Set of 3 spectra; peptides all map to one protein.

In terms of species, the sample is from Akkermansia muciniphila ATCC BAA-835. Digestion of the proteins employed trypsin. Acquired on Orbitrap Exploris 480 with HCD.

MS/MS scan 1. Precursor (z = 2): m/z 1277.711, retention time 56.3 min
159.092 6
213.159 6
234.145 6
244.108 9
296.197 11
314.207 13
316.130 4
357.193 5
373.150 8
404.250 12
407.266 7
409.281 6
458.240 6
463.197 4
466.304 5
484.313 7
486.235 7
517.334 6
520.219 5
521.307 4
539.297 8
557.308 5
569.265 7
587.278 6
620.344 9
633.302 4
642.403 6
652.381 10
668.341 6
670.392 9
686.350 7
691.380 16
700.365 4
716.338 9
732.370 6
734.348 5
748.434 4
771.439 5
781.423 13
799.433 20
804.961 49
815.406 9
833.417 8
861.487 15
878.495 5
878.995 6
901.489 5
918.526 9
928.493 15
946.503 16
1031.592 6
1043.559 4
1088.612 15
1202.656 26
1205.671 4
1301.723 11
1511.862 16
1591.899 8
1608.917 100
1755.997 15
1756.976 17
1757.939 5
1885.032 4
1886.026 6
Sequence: VLTLGWEFPPLVNGGLGIACLGLSK
Match confidence: 99%
Peaks accounted for:
| m/z | ion |
|---|---|
| 159.092 | imm W |
| 213.159 | b2 |
| 234.145 | y2 |
| 244.108 | int. GW |
| 296.197 | b3-H2O |
| 314.207 | b3 |
| 316.130 | int. WE |
| 357.193 | int. LGW |
| 373.150 | int. GWE |
| 404.250 | y4 |
| 407.266 | int. PPLV |
| 409.281 | b4-H2O |
| 458.240 | int. TLGW |
| 463.197 | int. WEF |
| 466.304 | b5-H2O |
| 484.313 | b5 |
| 486.235 | int. LGWE |
| 517.334 | y5 |
| 520.219 | int. GWEF |
| 521.307 | int. PPLVN |
| 620.344 | y6 |
| 652.381 | b6-H2O |
| 670.392 | b6 |
| 691.380 | y7 |
| 771.439 | a7 |
| 781.423 | b7-H2O |
| 799.433 | b7 |
| 804.961 | y17++ |
| 861.487 | y9 |
| 878.495 | y18++ |
| 878.995 | y18++ M+1 |
| 928.493 | b8-H2O |
| 946.503 | b8 |
| 1031.592 | y11 |
| 1043.559 | b9 |
| 1088.612 | y12 |
| 1202.656 | y13 |
| 1301.723 | y14 |
| 1511.862 | y16 |
| 1591.899 | y17-NH3 |
| 1608.917 | y17 |
| 1755.997 | y18 |
| 1885.032 | y19 |
| 1886.026 | y19 M+1 |

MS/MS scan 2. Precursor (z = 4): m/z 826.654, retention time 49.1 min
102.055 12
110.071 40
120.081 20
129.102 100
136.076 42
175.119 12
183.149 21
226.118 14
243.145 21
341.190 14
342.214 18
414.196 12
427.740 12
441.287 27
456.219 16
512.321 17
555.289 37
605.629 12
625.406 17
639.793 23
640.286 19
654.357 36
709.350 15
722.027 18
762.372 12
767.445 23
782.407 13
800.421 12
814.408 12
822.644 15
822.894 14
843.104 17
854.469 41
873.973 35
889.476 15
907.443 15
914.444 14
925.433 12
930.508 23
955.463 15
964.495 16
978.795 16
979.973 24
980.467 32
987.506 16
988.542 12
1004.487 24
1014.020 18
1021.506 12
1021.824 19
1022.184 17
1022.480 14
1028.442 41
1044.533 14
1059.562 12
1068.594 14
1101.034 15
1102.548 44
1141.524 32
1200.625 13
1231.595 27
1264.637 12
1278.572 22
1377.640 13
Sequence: GALKADFWDVNKMAEHIVHLCTDEELYR
Match confidence: 99%
Peaks accounted for:
| m/z | ion |
|---|---|
| 102.055 | imm E |
| 110.071 | imm H |
| 120.081 | imm F |
| 136.076 | imm Y |
| 175.119 | y1 |
| 342.214 | int. VNK |
| 441.287 | b5 |
| 639.793 | y10++ |
| 709.350 | y5 |
| 814.408 | y13++ |
| 889.476 | b8 |
| 907.443 | b16++ |
| 914.444 | y15++ |
| 925.433 | y7 |
| 955.463 | b17-NH3++ |
| 978.795 | y24+++ |
| 979.973 | y16++ |
| 980.467 | y16++ M+1 |
| 1004.487 | b9 |
| 1021.506 | y25+++ |
| 1028.442 | y8 |
| 1101.034 | y18++ |
| 1141.524 | y9 |
| 1231.595 | b22-H2O++ |
| 1278.572 | y10 |
| 1377.640 | y11 |

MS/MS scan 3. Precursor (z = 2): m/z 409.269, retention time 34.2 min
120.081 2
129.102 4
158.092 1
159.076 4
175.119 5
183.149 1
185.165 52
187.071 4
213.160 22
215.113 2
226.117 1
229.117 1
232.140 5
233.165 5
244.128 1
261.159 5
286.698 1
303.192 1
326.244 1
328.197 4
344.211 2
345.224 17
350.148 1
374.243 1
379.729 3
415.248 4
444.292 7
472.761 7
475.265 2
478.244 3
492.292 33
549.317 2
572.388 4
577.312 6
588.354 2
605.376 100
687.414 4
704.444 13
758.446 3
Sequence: LVLFLGR
Match confidence: 99%
Peaks accounted for:
| m/z | ion |
|---|---|
| 120.081 | imm F |
| 158.092 | y1-NH3 |
| 175.119 | y1 |
| 185.165 | a2 |
| 213.160 | b2 |
| 215.113 | y2-NH3 |
| 232.140 | y2 |
| 233.165 | int. LF-CO |
| 261.159 | int. LF |
| 303.192 | y5++ |
| 326.244 | b3 |
| 328.197 | y3-NH3 |
| 344.211 | y6-NH3++ |
| 345.224 | y3 |
| 374.243 | int. LFL |
| 475.265 | y4-NH3 |
| 492.292 | y4 |
| 588.354 | y5-NH3 |
| 605.376 | y5 |
| 687.414 | y6-NH3 |
| 704.444 | y6 |
Probably mixed in: KWYVIDAADKVLGR/4 at m/z 409.23, with y4 444.292, b3 478.244, y5 572.388, b4 577.312, y7 758.446

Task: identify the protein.
starch synthase (Amuc_1869, B2UN72).

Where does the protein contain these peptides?
VLTLGWEFPPLVNGGLGIACLGLSK (6-30), LVLFLGR (258-264), GALKADFWDVNKMAEHIVHLCTDEELYR (373-400).

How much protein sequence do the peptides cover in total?
14% of the sequence (60 out of 432 residues).